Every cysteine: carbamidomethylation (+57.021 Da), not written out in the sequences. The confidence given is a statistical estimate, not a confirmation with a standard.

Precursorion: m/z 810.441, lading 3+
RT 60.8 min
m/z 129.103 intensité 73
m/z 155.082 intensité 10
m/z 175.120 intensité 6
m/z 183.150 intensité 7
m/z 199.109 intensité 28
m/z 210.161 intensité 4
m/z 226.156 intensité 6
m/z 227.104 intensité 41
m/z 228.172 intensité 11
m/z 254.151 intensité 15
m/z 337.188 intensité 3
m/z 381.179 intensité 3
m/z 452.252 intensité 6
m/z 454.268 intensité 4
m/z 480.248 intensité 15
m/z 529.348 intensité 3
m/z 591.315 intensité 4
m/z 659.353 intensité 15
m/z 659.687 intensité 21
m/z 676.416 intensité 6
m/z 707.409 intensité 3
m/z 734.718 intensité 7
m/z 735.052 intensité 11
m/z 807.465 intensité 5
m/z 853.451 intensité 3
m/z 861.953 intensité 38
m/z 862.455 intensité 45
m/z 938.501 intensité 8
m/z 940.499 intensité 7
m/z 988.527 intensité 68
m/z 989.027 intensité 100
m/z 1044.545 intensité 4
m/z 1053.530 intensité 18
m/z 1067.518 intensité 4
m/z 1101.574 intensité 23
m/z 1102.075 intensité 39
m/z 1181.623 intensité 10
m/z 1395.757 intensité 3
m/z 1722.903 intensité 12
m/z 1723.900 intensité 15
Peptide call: KVPEPGVPTETIKDMMFQLLR (99%)
Modifications: none
Elemental formula: C109H181N27O31S2
Calculated monoisotopic mass: 2428.2858 Da
Bond coverage: 11 of 20
Protein match: Cyclin-dependent kinase 6 (CDK6, Q00534)
Location: 111-131
Species: Homo sapiens
Stretches of unproven order: K1-V2, P3-E4, P5-V7, P8-E10, T11-I12, Q18-L20
Assignments: y1 (175.120) | y4 (529.348) | y5 (676.416) | y6 (807.465) | y7 (938.501) | y8 (1053.530) | y9 (1181.623) | y9++ (591.315) | y11 (1395.757) | y14 (1722.903) | y14++ (861.953) | y17++ (988.527) | y19++ (1101.574) | y19+++ (734.718) | b2 (228.172) | b4 (454.268) | b7 (707.409) | b2-H2O (210.161) | int. PGV (254.151) | int. PEPG (381.179) | int. PGVPT (452.252) | int. PEPGV (480.248) | y19+++ M+1 (735.052) | y14++ M+1 (862.455) | y17++ M+1 (989.027) | y19++ M+1 (1102.075) | y14 M+1 (1723.900)

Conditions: The sample was taken from Homo sapiens. The data were collected using HCD fragmentation.